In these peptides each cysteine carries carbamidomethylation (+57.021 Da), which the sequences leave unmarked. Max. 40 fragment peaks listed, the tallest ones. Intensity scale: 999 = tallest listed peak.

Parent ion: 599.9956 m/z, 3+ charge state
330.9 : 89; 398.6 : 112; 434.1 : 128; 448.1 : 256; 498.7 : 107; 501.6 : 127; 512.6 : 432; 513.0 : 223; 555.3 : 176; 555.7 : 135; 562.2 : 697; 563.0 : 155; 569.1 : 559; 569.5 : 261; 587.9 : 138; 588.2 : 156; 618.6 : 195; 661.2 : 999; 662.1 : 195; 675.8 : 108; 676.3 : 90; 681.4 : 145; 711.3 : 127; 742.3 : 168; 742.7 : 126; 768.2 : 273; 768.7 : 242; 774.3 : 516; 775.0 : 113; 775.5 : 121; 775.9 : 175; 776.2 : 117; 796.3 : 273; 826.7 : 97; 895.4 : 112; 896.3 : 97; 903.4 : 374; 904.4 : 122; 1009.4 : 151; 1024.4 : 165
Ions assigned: 398.6 is b7^2+, 448.1 is y4 or b8^2+, 501.6 is y9^2+, 512.6 is b9^2+, 562.2 is y5, 563.0 is y5 iso1, 569.1 is b10^2+, 618.6 is b11^2+, 661.2 is y6, 662.1 is y6 iso1, 675.8 is b12^2+, 681.4 is b6, 711.3 is b13^2+, 742.3 is y14^2+, 774.3 is y7, 775.9 is b14^2+, 796.3 is b7, 895.4 is b8, 903.4 is y8, 904.4 is y8 iso1, 1024.4 is b9
Possible identities: {"WKPLGVDVELVNAETK": "high, 99%"}
Molecular formula: C82H132N20O25; Calculated mass: 1796.9672 Da; Order not shown by the fragments: W1-K2, P3-V6, T15-K16

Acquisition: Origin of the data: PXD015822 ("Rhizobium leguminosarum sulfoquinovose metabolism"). This one is from Rhizobium cf. leguminosarum. Experimental condition: material: whole cell lysate; treatment: sulfoquinovose. Cleaved with trypsin. The spectra come from LTQ Orbitrap Elite, and fragmentation was by CID. Fragment m/z values are accurate only to about 0.5.